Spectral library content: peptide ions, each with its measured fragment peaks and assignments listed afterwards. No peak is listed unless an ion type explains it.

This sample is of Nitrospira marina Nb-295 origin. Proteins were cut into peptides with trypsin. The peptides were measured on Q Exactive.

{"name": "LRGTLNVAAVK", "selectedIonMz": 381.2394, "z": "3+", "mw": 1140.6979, "productMz": [171.112, 186.123, 214.117, 228.133, 228.169, 242.149, 246.180, 253.165, 270.191, 285.154, 317.217, 356.190, 388.254, 400.265, 410.249, 428.260, 487.322, 513.349, 541.343, 584.332, 601.364, 627.391, 638.359, 655.385, 726.460, 737.429, 754.450], "I": [164, 147, 104, 65, 98, 261, 495, 252, 105, 100, 567, 95, 977, 303, 173, 857, 244, 358, 503, 80, 142, 187, 64, 999, 100, 74, 57], "label": ["internal VA", "internal NV-28", "internal NV", "internal LN", "y2-18", "internal VAA", "y2", "b2-17", "b2", "internal NVA", "y3", "internal NVAA", "y4", "a4", "b4-18", "b4", "y5", "a5", "b5", "y6-17", "y6", "a6", "b6-17", "b6", "a7", "b7-17", "b7"]}
Posterior probability: 0.99

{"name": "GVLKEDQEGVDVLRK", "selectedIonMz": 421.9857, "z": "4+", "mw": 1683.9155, "productMz": [157.097, 242.185, 258.186, 270.179, 272.123, 303.213, 315.698, 393.745, 416.298, 515.364, 630.393, 708.376, 729.461, 786.481], "I": [217, 56, 51, 47, 44, 38, 58, 57, 312, 344, 999, 41, 46, 229], "label": ["b2", "a3", "y4^2+", "b3", "internal GVD", "y2", "y5^2+", "y7^2+", "y3", "y4", "y5", "y12^2+", "y6", "y7"]}
Posterior probability: 0.99